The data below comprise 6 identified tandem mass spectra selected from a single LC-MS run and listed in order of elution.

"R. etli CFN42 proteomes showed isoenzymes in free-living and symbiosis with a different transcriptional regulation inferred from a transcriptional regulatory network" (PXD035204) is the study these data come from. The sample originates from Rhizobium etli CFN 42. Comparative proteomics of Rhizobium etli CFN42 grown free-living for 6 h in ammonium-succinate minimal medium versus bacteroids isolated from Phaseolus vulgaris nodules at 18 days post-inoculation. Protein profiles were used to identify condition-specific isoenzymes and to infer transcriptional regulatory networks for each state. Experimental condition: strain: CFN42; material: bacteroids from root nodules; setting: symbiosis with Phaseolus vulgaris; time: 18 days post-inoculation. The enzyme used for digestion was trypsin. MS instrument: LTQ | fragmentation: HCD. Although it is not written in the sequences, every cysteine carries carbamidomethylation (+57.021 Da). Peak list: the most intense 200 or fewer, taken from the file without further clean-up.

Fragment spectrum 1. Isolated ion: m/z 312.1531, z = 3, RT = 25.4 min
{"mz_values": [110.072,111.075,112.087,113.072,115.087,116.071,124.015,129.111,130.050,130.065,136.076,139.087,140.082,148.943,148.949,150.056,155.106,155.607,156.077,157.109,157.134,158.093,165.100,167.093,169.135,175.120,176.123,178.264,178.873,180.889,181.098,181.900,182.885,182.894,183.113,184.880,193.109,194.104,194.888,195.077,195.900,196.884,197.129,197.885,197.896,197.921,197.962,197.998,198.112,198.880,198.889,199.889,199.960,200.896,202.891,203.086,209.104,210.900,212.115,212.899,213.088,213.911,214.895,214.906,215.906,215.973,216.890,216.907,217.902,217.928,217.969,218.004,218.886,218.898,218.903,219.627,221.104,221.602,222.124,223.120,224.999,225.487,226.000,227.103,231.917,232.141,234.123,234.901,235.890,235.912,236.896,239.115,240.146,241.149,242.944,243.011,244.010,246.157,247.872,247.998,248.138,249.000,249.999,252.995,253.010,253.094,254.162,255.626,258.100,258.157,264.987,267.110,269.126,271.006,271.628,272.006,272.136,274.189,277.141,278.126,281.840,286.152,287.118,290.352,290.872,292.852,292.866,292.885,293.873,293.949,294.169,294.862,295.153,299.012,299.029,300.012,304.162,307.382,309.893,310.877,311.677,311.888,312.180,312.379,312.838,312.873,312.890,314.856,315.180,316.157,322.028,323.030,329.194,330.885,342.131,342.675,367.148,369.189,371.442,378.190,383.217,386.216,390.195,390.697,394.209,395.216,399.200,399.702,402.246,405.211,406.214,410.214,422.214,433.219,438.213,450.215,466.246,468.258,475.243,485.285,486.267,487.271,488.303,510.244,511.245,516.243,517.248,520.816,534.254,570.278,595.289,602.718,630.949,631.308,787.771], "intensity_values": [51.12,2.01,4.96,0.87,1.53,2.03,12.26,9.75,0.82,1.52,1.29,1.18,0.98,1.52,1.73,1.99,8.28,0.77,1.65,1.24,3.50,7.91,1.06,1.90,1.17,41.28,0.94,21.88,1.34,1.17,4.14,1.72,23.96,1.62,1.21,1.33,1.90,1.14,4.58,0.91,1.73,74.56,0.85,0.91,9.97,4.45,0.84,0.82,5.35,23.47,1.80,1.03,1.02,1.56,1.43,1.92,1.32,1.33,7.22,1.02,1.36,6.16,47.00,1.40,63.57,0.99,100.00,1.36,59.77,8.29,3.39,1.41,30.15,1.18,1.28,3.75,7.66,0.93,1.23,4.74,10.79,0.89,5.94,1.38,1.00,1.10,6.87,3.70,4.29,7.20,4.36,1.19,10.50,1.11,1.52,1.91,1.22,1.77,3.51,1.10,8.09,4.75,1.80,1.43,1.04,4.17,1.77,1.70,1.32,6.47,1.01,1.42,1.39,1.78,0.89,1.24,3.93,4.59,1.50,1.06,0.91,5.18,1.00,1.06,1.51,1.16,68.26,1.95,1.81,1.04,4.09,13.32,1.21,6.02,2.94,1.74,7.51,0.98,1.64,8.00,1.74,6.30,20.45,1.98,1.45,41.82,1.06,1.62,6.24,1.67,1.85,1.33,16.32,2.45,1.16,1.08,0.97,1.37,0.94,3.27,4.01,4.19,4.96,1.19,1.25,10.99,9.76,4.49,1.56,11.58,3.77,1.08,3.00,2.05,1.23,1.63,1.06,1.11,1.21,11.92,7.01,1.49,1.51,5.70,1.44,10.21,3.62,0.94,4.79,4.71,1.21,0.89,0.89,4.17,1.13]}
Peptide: M(ox)RPETER, 90%
Monoisotopic mass: 933.4338 Da | Organism: Rhizobium etli
Fragment assignments: 175.120 = y1+, 405.211 = y3+, 240.146 = b2-CH4SO+, 516.243 = y4-H2O+, 158.093 = y1-NH3+, 304.162 = y2+, 286.152 = y2-H2O+, 112.087 = immonium R-NH3, 534.254 = y4+, 631.308 = y5+, 406.214 = y3+ isotope, 517.248 = y4-H2O+ isotope, 316.157 = y5++, 394.209 = y6++, 157.109 = y1-H2O+, 194.104 = y3-H2O++, 241.149 = b2-CH4SO+ isotope, 466.246 = b4-CH4SO+, 287.118 = b2-NH3+, 176.123 = y1+ isotope

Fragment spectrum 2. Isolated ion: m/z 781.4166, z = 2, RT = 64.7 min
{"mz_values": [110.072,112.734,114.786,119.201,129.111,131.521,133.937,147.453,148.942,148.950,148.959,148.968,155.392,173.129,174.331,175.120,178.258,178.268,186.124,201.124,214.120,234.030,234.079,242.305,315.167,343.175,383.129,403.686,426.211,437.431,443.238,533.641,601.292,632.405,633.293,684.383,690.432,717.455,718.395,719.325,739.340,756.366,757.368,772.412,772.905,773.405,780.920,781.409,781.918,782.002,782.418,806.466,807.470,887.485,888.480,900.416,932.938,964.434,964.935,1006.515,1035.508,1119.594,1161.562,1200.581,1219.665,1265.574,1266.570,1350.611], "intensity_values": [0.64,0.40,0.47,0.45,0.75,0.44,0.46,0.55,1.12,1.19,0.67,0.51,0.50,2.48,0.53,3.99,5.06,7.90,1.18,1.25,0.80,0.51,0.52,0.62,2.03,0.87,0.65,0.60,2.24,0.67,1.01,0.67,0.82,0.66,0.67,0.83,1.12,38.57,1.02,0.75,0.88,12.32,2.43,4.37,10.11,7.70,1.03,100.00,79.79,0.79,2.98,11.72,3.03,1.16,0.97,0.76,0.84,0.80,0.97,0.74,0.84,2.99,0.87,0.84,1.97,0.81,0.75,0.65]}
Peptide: RGEGGIADHILPGNR, 90%
Monoisotopic mass: 1560.8121 Da | Organism: Rhizobium etli
Fragment assignments: 756.366 = b8+, 806.466 = y7+, 772.905 = parent-NH3++, 773.405 = parent-NH3++ isotope, 772.412 = parent-H2O++, 175.120 = y1+, 807.470 = y7+ isotope, 1119.594 = b11+, 757.368 = b8+ isotope, 426.211 = y4-NH3+, 1219.665 = y12+, 443.238 = y4+, 739.340 = b8-NH3+, 343.175 = b3+, 1006.515 = b10+, 110.072 = immonium H

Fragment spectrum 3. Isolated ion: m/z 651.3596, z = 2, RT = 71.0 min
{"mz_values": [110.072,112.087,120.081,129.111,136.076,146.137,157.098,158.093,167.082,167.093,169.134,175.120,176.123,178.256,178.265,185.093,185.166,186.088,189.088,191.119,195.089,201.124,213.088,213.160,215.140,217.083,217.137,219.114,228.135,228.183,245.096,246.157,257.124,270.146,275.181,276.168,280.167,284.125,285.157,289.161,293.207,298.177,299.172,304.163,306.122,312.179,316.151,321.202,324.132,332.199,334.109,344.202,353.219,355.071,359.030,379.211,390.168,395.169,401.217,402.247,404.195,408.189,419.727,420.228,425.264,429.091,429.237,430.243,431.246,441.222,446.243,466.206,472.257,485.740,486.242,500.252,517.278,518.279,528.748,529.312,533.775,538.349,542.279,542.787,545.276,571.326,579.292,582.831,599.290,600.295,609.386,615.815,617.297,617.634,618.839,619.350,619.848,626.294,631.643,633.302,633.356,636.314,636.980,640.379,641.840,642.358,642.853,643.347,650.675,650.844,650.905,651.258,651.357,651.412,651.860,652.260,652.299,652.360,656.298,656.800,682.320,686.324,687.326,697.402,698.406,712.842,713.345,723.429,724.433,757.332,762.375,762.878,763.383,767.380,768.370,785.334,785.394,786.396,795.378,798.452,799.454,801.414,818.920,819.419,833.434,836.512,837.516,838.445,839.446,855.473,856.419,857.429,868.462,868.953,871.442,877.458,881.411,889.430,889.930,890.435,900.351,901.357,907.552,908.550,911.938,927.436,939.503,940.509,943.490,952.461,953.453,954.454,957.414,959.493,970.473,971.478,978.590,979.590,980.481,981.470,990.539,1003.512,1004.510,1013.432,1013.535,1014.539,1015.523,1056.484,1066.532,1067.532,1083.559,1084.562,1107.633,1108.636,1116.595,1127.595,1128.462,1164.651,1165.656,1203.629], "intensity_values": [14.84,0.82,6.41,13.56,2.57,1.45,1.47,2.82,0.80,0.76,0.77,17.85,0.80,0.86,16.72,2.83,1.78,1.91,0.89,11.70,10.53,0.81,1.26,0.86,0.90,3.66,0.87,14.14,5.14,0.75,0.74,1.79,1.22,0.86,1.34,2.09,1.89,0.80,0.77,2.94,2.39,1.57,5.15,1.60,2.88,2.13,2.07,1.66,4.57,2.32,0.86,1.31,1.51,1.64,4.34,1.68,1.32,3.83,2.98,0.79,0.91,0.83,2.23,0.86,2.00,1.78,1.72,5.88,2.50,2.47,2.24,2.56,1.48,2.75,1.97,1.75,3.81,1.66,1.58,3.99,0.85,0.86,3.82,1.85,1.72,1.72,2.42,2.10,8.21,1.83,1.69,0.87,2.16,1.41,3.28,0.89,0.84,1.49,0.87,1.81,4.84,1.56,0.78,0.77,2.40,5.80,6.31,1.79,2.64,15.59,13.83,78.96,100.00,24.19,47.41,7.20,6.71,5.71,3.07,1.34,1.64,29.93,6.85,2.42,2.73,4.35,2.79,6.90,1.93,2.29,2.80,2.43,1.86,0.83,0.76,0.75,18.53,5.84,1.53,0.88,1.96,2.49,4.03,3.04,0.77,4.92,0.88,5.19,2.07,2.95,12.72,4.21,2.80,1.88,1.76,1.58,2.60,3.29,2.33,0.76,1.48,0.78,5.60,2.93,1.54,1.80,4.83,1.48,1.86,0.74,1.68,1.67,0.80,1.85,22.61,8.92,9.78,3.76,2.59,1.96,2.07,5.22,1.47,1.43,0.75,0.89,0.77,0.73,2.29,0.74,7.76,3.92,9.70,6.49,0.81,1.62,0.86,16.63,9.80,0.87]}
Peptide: HGEAAINALLHR, 99%
Monoisotopic mass: 1300.7000 Da | Organism: Rhizobium etli
Fragment assignments: 651.357 = parent++, 651.860 = parent++ isotope, 175.120 = y1+, 1164.651 = y11+, 110.072 = immonium H, 195.089 = b2+, 1165.656 = y11+ isotope, 978.590 = y9+, 1107.633 = y10+, 723.429 = y6+, 1108.636 = y10+ isotope, 642.853 = parent-NH3++, 642.358 = parent-H2O++, 652.360 = parent++ 2nd isotope, 907.552 = y8+, 299.172 = internal AIN, 836.512 = y7+, 324.132 = b3+, 395.169 = b4+, 979.590 = y9+ isotope, 908.550 = y8+ isotope, 306.122 = b3-H2O+, 158.093 = y1-NH3+, 466.206 = b5+, 579.292 = b6+, 312.179 = y2+, 582.831 = y11++, 990.539 = b10+, 425.264 = y3+, 724.433 = y6+ isotope, 609.386 = y5+, 1127.595 = b11+, 877.458 = b9+, 837.516 = y7+ isotope, 538.349 = y4+, 112.087 = immonium R-NH3, 176.123 = y1+ isotope, 167.093 = a2+

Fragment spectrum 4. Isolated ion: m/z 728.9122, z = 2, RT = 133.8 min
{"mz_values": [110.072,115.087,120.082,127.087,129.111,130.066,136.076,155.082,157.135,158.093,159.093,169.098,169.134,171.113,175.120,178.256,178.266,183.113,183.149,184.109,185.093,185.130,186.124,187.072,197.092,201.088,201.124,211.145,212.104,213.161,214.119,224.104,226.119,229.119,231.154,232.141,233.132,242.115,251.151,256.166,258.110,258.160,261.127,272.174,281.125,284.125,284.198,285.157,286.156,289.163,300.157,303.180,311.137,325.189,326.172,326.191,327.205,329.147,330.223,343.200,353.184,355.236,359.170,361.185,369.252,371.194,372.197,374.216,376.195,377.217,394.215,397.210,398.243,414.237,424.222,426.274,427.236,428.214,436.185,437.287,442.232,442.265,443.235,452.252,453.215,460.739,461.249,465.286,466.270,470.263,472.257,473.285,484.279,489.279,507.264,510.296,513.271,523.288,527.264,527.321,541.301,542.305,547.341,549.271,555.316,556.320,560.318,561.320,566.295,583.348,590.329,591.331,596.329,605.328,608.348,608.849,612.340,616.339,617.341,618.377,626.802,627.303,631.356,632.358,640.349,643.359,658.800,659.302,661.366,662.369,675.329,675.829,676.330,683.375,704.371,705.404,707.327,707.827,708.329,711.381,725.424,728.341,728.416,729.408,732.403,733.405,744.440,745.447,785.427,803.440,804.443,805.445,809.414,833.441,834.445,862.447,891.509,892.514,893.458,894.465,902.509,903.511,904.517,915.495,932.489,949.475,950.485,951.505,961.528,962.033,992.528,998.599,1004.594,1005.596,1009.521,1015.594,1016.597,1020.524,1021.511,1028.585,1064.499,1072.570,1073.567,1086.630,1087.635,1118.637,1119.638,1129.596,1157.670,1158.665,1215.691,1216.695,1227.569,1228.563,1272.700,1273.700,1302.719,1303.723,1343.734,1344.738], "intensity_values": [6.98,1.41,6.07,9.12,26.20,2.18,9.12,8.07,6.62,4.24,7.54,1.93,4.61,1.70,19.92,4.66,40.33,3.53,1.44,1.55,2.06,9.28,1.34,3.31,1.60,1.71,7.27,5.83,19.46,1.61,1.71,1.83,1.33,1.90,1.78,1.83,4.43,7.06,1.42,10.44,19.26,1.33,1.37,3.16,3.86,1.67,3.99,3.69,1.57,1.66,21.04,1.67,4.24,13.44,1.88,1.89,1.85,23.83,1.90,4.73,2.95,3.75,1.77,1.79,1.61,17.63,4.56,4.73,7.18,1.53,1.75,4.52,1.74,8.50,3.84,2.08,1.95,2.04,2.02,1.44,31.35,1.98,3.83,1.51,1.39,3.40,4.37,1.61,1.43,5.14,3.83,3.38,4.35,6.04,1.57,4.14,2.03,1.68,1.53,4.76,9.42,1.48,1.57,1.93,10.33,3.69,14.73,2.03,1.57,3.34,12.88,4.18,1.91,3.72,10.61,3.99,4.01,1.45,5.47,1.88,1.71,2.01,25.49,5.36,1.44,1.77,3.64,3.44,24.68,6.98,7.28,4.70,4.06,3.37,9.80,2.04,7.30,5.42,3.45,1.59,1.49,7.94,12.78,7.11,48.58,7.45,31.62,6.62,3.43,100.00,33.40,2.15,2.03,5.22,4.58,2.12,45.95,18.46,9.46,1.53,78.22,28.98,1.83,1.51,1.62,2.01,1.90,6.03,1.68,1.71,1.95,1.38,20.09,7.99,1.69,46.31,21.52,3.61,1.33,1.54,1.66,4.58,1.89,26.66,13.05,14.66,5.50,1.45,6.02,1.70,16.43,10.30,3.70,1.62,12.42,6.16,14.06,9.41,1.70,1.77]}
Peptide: IADAALVAAATLSNR, 99%
Monoisotopic mass: 1455.8045 Da | Organism: Rhizobium etli
Fragment assignments: 803.440 = y8+, 902.509 = y9+, 732.403 = y7+, 1015.594 = y10+, 804.443 = y8+ isotope, 442.232 = b5+, 903.511 = y9+ isotope, 1086.630 = y11+, 661.366 = y6+, 329.147 = internal ADAA, 1016.597 = y10+ isotope, 300.157 = b3+, 175.120 = y1+, 258.110 = internal ADA, 371.194 = b4+, 1087.635 = y11+ isotope, 590.329 = y5+, 1272.700 = y13+, 256.166 = internal AAL, 555.316 = b6+, 185.130 = b2+, 414.237 = a5+, 733.405 = y7+ isotope, 201.124 = internal LS, 376.195 = y3+, 662.369 = y6+ isotope, 157.135 = a2+, 1273.700 = y13+ isotope, 489.279 = y4+, 1157.670 = y12+, 527.321 = a6+, 343.200 = a4+, 372.197 = b4+ isotope, 158.093 = y1-NH3+, 591.331 = y5+ isotope, 284.198 = internal ALV, 424.222 = b5-H2O+, 443.235 = b5+ isotope, 472.257 = y4-NH3+, 355.236 = internal AALV, 556.320 = b6+ isotope, 183.113 = internal LS-H2O, 785.427 = y8-H2O+, 187.072 = internal AD, 353.184 = b4-H2O+, 805.445 = y8+ 2nd isotope, 904.517 = y9+ 2nd isotope, 1344.738 = y14+ isotope, 643.359 = y6-H2O+, 359.170 = y3-NH3+, 214.119 = internal AAA, 171.113 = internal VA, 1158.665 = y12+ isotope, 1343.734 = y14+, 289.163 = y2+, 213.161 = internal LV, 725.424 = b8+
Probably mixed in: GPSPNLFLASVAQR, 2+, precursor 728.90. Ions: 155.082 = b2+, 242.115 = b3+, 303.180 = y2+, 374.216 = y3+, 453.215 = b5+, 473.285 = y4+, 560.318 = y5+, 566.295 = b6+, 631.356 = y6+, 744.440 = y7+, 891.509 = y8+, 1004.594 = y9+, 1118.637 = y10+, 1215.691 = y11+, 1302.719 = y12+

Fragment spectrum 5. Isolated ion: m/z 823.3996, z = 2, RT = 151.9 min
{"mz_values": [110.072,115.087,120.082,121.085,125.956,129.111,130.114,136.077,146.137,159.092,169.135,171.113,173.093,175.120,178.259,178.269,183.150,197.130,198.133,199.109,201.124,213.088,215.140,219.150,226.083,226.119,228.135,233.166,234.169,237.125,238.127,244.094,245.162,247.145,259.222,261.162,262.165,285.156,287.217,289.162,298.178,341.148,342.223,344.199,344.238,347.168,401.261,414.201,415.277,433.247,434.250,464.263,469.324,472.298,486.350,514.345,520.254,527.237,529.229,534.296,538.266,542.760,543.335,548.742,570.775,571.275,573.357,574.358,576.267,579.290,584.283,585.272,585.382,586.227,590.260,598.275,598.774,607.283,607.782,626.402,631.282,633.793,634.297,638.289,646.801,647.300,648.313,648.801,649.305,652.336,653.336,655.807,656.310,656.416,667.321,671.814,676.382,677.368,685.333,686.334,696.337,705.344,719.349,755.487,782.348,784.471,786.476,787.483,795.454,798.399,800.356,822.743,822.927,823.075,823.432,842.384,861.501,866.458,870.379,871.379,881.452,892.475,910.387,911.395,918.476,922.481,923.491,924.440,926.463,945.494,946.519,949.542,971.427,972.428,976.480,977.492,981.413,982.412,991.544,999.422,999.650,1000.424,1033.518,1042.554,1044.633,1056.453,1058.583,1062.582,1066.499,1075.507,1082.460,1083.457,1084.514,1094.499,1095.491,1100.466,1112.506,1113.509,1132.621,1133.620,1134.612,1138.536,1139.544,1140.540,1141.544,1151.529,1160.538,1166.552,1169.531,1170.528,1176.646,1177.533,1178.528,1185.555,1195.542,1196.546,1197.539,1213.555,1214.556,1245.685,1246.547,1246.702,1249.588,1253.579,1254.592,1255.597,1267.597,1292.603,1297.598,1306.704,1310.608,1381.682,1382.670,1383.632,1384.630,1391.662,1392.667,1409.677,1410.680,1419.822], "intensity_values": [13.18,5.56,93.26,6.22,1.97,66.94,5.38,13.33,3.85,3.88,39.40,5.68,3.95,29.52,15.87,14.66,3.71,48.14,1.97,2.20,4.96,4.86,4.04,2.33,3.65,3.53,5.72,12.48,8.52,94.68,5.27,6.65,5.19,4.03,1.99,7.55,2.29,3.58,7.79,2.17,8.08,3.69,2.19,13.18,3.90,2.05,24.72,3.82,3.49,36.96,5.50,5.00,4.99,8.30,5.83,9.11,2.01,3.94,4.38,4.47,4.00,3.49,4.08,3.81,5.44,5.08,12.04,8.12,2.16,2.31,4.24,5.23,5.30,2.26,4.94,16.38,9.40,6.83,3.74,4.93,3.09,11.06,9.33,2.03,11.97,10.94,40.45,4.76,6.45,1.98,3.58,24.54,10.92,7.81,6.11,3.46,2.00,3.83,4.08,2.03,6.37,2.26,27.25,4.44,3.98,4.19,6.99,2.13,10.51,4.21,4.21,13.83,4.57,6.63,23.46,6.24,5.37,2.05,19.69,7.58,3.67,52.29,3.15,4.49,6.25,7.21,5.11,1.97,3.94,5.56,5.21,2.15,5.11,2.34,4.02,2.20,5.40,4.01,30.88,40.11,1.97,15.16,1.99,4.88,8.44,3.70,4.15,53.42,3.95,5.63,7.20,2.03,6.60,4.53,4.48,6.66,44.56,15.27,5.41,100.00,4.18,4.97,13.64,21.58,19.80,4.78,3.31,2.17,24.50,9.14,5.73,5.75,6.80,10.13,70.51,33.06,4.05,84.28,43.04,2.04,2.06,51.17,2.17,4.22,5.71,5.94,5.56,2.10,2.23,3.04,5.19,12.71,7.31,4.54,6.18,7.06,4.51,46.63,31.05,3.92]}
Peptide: LGNEDFGHELTPVFA, 99%
Monoisotopic mass: 1644.7784 Da | Organism: Rhizobium etli
Fragment assignments: 237.125 = y2+, 120.082 = immonium F, 1213.555 = b11+, 1195.542 = b11-H2O+, 1409.677 = b13+, 1112.506 = b10+, 1214.556 = b11+ isotope, 999.422 = b9+, 433.247 = y4+, 1196.546 = b11-H2O+ isotope, 1410.680 = b13+ isotope, 655.807 = b12++, 870.379 = b8+, 598.275 = b11-H2O++, 1113.509 = b10+ isotope, 1000.424 = b9+ isotope, 110.072 = immonium H, 344.199 = internal PVF, 1381.682 = a13+, 646.801 = b12-H2O++, 647.300 = b12-H2O++ isotope, 656.310 = b12++ isotope, 1185.555 = a11+, 598.774 = b11-H2O++ isotope, 298.178 = internal TPV, 871.379 = b8+ isotope, 1391.662 = b13-H2O+, 607.283 = b11++, 1084.514 = a10+, 696.337 = b13-H2O++, 842.384 = a8+, 121.085 = immonium F isotope, 171.113 = b2+, 434.250 = y4+ isotope, 981.413 = b9-H2O+, 238.127 = y2+ isotope, 1310.608 = b12+, 971.427 = a9+, 1094.499 = b10-H2O+, 1392.667 = b13-H2O+ isotope, 534.296 = y5+, 529.229 = b5+, 1197.539 = b11-H2O+ 2nd isotope, 982.412 = b9-H2O+ isotope, 414.201 = b4+, 607.782 = b11++ isotope, 285.156 = b3+, 972.428 = a9+ isotope, 705.344 = b13++, 1292.603 = b12-H2O+

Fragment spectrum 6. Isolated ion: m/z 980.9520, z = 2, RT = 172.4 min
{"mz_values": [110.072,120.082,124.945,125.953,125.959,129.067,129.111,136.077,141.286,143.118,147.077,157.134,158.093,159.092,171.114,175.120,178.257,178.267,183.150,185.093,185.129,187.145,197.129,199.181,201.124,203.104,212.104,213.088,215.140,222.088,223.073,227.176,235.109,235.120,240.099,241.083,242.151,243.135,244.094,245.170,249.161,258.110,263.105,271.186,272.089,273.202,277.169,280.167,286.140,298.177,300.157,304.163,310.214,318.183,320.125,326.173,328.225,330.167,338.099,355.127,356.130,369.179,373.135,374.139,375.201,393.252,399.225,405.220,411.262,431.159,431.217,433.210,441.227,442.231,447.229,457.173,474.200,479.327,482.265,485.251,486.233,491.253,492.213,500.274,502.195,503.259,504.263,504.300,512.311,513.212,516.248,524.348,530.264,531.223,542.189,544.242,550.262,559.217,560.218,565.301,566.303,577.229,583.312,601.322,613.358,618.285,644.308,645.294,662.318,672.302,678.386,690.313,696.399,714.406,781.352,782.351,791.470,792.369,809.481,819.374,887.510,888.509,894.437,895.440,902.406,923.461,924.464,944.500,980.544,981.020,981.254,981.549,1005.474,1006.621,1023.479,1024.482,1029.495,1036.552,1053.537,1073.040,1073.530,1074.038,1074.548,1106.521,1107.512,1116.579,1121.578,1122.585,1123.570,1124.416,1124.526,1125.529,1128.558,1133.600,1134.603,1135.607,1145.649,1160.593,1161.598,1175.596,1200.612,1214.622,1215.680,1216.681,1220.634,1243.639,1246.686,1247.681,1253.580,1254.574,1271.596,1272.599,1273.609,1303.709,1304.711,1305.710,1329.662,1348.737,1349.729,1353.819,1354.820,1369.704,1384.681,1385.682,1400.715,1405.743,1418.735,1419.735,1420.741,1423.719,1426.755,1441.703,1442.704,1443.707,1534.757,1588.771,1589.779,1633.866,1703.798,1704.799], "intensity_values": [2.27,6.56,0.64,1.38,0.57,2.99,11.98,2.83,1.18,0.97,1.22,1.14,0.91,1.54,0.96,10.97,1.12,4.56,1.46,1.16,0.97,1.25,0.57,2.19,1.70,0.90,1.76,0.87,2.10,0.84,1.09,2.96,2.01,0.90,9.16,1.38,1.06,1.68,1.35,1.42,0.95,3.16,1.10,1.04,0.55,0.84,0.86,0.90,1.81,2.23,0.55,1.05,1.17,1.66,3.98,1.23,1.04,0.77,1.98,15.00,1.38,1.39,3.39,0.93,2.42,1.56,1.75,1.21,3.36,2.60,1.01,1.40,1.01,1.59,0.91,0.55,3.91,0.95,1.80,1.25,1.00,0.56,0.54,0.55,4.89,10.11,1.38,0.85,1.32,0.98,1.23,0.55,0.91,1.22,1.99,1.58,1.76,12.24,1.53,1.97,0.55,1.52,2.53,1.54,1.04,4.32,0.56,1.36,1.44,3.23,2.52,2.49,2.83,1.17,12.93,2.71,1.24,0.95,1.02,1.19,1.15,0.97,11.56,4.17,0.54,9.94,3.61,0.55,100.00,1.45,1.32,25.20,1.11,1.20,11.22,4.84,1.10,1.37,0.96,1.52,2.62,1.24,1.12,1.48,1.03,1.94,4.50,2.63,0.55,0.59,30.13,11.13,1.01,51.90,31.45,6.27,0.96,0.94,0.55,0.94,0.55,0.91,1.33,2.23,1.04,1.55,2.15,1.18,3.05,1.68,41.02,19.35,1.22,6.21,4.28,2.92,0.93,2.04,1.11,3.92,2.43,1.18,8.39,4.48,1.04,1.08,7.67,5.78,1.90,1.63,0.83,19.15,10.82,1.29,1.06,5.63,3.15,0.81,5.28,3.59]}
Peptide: EQDFGLFTEIYDQAER, 99%
Monoisotopic mass: 1959.8850 Da | Organism: Rhizobium etli
Fragment assignments: 1271.596 = y10+, 1124.526 = y9+, 1272.599 = y10+ isotope, 1441.703 = y12+, 355.127 = b3-H2O+, 781.352 = y6+, 559.217 = b5-H2O+, 894.437 = y7+, 1023.479 = y8+, 1125.529 = y9+ isotope, 175.120 = y1+, 1442.704 = y12+ isotope, 503.259 = y4+, 240.099 = b2-H2O+, 1384.681 = y11+, 120.082 = immonium F, 1588.771 = y13+, 1703.798 = y14+, 502.195 = b4-H2O+, 1024.482 = y8+ isotope, 1385.682 = y11+ isotope, 618.285 = y5+, 895.440 = y7+ isotope, 320.125 = internal DFG, 1704.799 = y14+ isotope, 373.135 = b3+, 672.302 = b6-H2O+, 258.110 = b2+, 1589.779 = y13+ isotope, 1253.580 = y10-H2O+, 136.077 = immonium Y, 782.351 = y6+ isotope, 690.313 = b6+, 375.201 = y3+, 215.140 = internal EI-CO, 235.109 = internal DF-CO, 1254.574 = y10-H2O+ isotope, 243.135 = internal EI, 318.183 = internal FGL, 560.218 = b5-H2O+ isotope, 577.229 = b5+, 1106.521 = y9-H2O+, 662.318 = a6+, 433.210 = internal DFGL, 241.083 = b2-NH3+, 356.130 = b3-H2O+ isotope, 504.263 = y4+ isotope, 244.094 = internal QD, 1443.707 = y12+ 2nd isotope, 485.251 = y4-H2O+, 1273.609 = y10+ 2nd isotope, 819.374 = b7-H2O+, 1005.474 = y8-H2O+, 263.105 = internal DF, 304.163 = y2+, 486.233 = y4-NH3+, 143.118 = internal GL-CO, 171.114 = internal GL, 374.139 = b3+ isotope, 158.093 = y1-NH3+, 491.253 = internal LFTE